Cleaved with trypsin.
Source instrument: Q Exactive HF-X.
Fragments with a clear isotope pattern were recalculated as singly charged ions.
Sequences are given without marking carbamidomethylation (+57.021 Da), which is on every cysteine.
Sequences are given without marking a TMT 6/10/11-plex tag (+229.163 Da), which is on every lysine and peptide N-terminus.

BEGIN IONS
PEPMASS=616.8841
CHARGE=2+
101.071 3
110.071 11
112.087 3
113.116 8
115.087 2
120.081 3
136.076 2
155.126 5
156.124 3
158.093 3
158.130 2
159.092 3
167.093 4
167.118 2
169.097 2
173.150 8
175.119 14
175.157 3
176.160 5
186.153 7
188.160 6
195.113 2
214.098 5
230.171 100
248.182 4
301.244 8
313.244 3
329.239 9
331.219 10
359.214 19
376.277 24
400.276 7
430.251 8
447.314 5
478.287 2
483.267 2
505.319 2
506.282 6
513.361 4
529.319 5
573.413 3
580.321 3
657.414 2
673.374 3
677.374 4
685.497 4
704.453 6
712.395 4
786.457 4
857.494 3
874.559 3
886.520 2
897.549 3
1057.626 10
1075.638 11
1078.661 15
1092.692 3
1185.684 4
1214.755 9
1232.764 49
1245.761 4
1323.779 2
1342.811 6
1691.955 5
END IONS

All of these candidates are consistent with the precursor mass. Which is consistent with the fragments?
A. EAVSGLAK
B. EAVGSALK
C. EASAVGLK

Choice A, EAVSGLAK. b and y ions with a match: 10 for A, 8 for B and 5 for C.

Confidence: 0.99
Ions assigned: 376.277 is y1+; 447.314 is y2+; 704.453 is y5+; 874.559 is y7+; 359.214 is b1+; 430.251 is b2+; 529.319 is b3+; 673.374 is b5+; 786.457 is b6+; 857.494 is b7+; 331.219 is a1+; 1232.764 is precursor+; 230.171 is cleaved tag